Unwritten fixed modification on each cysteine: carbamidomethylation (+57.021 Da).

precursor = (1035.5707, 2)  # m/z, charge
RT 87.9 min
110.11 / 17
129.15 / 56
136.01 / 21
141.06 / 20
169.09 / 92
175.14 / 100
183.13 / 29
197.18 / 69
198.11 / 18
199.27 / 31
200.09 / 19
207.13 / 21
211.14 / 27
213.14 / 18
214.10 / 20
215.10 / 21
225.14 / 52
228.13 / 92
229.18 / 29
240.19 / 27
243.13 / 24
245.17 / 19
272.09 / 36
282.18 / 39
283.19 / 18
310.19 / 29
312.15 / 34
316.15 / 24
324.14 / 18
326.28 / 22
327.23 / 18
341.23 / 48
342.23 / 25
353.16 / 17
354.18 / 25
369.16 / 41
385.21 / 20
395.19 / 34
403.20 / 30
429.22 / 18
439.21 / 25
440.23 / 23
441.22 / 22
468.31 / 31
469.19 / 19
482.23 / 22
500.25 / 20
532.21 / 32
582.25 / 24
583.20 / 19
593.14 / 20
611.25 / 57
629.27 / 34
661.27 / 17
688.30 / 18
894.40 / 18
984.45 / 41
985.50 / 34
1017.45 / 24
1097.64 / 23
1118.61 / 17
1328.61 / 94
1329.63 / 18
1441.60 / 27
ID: (ac)-LSEKELPLTESLALTIDR - strong, 85%
Modified residues: acetylation on the N-terminus | Calculated mass: 2069.1256 Da | Intensity explained: 30% | Cleavages seen: 9 of 17 | Order taken from the database: L1-S2, E3-K4, P7-L8, E10-L12, A13-T15, I16-D17
Assignments:
110.11 / 17 "unassigned"
129.15 / 56 "unassigned"
136.01 / 21 "unassigned"
141.06 / 20 "unassigned"
169.09 / 92 "unassigned"
175.14 / 100 "y1"
183.13 / 29 "unassigned"
197.18 / 69 "unassigned"
198.11 / 18 "unassigned"
199.27 / 31 "unassigned"
200.09 / 19 "unassigned"
207.13 / 21 "unassigned"
211.14 / 27 "unassigned"
213.14 / 18 "unassigned"
214.10 / 20 "unassigned"
215.10 / 21 "a2"
225.14 / 52 "b2-H2O"
228.13 / 92 "unassigned"
229.18 / 29 "unassigned"
240.19 / 27 "unassigned"
243.13 / 24 "b2"
245.17 / 19 "unassigned"
272.09 / 36 "unassigned"
282.18 / 39 "unassigned"
283.19 / 18 "unassigned"
310.19 / 29 "unassigned"
312.15 / 34 "unassigned"
316.15 / 24 "unassigned"
324.14 / 18 "unassigned"
326.28 / 22 "unassigned"
327.23 / 18 "unassigned"
341.23 / 48 "unassigned"
342.23 / 25 "unassigned"
353.16 / 17 "unassigned"
354.18 / 25 "b3-H2O"
369.16 / 41 "unassigned"
385.21 / 20 "y3-H2O"
395.19 / 34 "unassigned"
403.20 / 30 "y3"
429.22 / 18 "unassigned"
439.21 / 25 "unassigned"
440.23 / 23 "unassigned"
441.22 / 22 "unassigned"
468.31 / 31 "unassigned"
469.19 / 19 "unassigned"
482.23 / 22 "b4-H2O"
500.25 / 20 "b4"
532.21 / 32 "unassigned"
582.25 / 24 "unassigned"
583.20 / 19 "unassigned"
593.14 / 20 "unassigned"
611.25 / 57 "b5-H2O"
629.27 / 34 "b5"
661.27 / 17 "unassigned"
688.30 / 18 "y6"
894.40 / 18 "unassigned"
984.45 / 41 "unassigned"
985.50 / 34 "unassigned"
1017.45 / 24 "y9"
1097.64 / 23 "unassigned"
1118.61 / 17 "y10"
1328.61 / 94 "y12"
1329.63 / 18 "y12+i"
1441.60 / 27 "y13"

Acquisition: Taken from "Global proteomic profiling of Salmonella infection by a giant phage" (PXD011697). Biological source: Salmonella phage SPN3US. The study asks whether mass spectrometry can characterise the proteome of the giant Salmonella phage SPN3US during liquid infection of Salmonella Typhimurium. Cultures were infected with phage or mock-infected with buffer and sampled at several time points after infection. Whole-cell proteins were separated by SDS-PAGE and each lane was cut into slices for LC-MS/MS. Experimental condition: material: cells; medium: M9CA medium with glucose. The proteins underwent trypsin digestion. MS/MS acquired on Orbitrap Fusion Lumos. MS2 resolution: low (0.5 m/z tolerance).